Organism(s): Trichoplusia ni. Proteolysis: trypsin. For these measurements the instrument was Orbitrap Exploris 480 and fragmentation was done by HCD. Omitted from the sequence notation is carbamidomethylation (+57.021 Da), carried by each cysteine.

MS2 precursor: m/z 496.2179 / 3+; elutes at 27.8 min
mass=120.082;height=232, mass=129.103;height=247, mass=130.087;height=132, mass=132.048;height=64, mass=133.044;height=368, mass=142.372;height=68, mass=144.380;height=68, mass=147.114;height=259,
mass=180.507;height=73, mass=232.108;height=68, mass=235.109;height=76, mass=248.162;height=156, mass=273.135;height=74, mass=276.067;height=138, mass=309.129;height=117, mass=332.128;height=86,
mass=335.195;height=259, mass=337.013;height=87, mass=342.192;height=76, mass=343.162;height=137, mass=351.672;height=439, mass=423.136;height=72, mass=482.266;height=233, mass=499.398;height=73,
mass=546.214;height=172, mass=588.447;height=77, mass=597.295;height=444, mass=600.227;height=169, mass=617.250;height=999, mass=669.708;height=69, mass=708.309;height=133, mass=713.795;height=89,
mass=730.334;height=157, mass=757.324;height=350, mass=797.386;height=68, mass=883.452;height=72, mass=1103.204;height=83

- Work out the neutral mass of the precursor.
  1485.632 Da, i.e. (m/z − 1.00728) × 3.

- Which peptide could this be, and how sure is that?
  ANRCDLCDFSTK (99%)

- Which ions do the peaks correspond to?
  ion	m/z
imm. F	120.082
y1-H2O	129.103
y1-NH3	130.087
imm. C(cam)	133.044
y1	147.114
internal FS	235.109
y2	248.162
internal CD	276.067
b5++	309.129
y3	335.195
b3	342.192
internal CDF	423.136
y4	482.266
internal NRCD	546.214
y5	597.295
b5-NH3	600.227
b5	617.250
y11++	708.309
b6	730.334
y6	757.324